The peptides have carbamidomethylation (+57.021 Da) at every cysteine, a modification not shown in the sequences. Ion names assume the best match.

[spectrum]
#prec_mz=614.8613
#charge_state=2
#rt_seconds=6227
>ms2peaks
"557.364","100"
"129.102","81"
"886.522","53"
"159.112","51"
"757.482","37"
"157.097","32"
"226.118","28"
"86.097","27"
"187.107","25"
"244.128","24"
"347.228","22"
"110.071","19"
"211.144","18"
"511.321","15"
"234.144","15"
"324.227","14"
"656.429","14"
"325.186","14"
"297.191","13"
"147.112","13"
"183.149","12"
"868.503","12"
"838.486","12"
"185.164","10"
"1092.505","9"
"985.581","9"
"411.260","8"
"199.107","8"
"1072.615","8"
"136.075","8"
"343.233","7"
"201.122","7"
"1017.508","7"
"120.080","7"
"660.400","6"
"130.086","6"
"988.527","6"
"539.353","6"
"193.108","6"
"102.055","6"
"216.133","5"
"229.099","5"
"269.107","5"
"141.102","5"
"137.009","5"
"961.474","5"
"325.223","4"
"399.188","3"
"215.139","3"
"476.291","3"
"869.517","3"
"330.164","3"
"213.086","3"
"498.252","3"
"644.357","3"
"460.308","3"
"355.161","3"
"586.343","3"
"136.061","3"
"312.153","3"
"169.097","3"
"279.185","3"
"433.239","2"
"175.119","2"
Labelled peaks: 86.097 = immonium L/I, 102.055 = immonium E, 129.102 = a2, 130.086 = y1-NH3, 147.112 = y1, 157.097 = b2, 159.112 = int. VS-CO, 169.097 = int. VS-H2O, 183.149 = int. PI-CO, 187.107 = int. VS, 201.122 = int. TV, 211.144 = int. PI, 216.133 = a3, 226.118 = b3-H2O, 234.144 = y2, 244.128 = b3, 312.153 = int. VET-H2O, 324.227 = int. PIL, 325.186 = b4-H2O, 330.164 = int. VET, 347.228 = y3, 411.260 = int. TVPI, 460.308 = y4, 539.353 = y5-H2O, 557.364 = y5, 586.343 = y11++, 656.429 = y6, 757.482 = y7, 868.503 = y8-H2O, 886.522 = y8, 985.581 = y9, 1072.615 = y10
Candidate peptides:
1. GVSVETVPILSK	0.99
Formula: C55H97N13O18
Calculated monoisotopic mass: 1227.7075 Da
Error: +0.5 ppm
Matched intensity: 77%
Bonds covered: 11 of 11
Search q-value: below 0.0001
Neutral mass: 1227.708 Da

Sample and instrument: Organisms in this study: Macaca mulatta and Rattus norvegicus. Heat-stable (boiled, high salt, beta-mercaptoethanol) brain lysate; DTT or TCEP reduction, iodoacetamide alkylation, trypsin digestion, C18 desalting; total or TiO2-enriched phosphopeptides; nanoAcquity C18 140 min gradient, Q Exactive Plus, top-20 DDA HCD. The sample: material: dorsolateral prefrontal cortex; time: 28.6 years of age; age group: aged; extract: heat-stable fraction, total lysate (unenriched). Peptides were generated by digestion with trypsin.